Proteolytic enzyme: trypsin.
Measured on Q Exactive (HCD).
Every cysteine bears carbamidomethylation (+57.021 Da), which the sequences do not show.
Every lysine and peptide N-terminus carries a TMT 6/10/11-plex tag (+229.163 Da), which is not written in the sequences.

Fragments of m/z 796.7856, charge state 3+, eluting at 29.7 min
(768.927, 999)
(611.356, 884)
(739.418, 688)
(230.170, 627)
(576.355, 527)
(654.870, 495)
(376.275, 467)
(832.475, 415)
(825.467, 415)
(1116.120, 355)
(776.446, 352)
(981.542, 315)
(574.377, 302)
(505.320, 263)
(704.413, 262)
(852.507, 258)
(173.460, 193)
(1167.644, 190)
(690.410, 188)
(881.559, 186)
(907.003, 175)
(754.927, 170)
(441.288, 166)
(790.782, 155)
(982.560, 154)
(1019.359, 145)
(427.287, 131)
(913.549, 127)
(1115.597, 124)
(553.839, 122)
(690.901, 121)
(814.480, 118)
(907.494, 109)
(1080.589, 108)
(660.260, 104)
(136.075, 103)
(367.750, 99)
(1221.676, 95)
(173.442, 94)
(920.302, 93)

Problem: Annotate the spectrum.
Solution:
| m/z | ion |
|---|---|
| 376.275 | y1+ +K |
| 505.320 | y2+ +E |
| 576.355 | y3+ +A |
| 739.418 | y4+ +Y |
| 852.507 | y5+ +L |
| 981.542 | y6+ +E |
| 1167.644 | y8+ +SV |
| 367.750 | b2++ +FK |
| 881.559 | b3+ +F |
| 441.288 | b3++ |
| 553.839 | b5++ +PQ |
| 611.356 | b6++ +D |
| 654.870 | b7++ +S |
| 704.413 | b8++ +V |
| 768.927 | b9++ +E |
| 825.467 | b10++ +L |
| 907.003 | b11++ +Y |
| 790.782 | prec-H2O+++ |
| 136.075 | imm Y |
| 230.170 | whole tag |

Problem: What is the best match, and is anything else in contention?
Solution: FKFPQDSVELYAEK
Reliability: secure
Close rivals: none found